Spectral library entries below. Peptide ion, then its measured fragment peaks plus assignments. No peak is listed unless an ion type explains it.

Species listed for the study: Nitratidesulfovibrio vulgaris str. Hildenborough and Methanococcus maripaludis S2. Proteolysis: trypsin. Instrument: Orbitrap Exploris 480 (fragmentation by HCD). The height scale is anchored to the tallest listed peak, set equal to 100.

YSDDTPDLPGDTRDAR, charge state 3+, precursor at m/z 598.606
#1 Mz:136.076, y:100, label:imm Y
#2 Mz:606.804, y:54, label:y11(2+)
#3 Mz:500.764, y:38, label:y9(2+)
#4 Mz:246.157, y:37, label:y2
#5 Mz:815.878, y:33, label:y15(2+)
#6 Mz:175.120, y:28, label:y1
#7 Mz:772.356, y:27, label:y14(2+)
#8 Mz:657.329, y:25, label:y12(2+)
#9 Mz:223.109, y:20, label:a2
#10 Mz:714.844, y:16, label:y13(2+)
Confidence: secure